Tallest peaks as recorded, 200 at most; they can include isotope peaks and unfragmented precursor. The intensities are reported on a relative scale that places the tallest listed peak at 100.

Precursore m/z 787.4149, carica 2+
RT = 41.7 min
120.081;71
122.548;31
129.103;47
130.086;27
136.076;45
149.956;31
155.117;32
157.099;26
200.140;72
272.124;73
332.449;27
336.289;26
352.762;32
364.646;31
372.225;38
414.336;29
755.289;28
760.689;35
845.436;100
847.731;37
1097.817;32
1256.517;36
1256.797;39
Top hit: KNGSTAVAESVASPQK
Est. probability: 60%
Not ruled out: -
Precursor neutral mass: 1572.815 Da
Interpreted peaks:
129.103	y1-H2O
130.086	y1-NH3
372.225	y3
845.436	y8

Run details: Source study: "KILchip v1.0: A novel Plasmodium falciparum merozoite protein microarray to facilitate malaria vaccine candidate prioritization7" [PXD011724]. Sample details: organism: Plasmodium falciparum; strain: 3D7; material: purified recombinant protein; extract: in-solution trypsin/Lys-C digest. Enzyme: trypsin. Measurements were performed with Q Exactive as the instrument.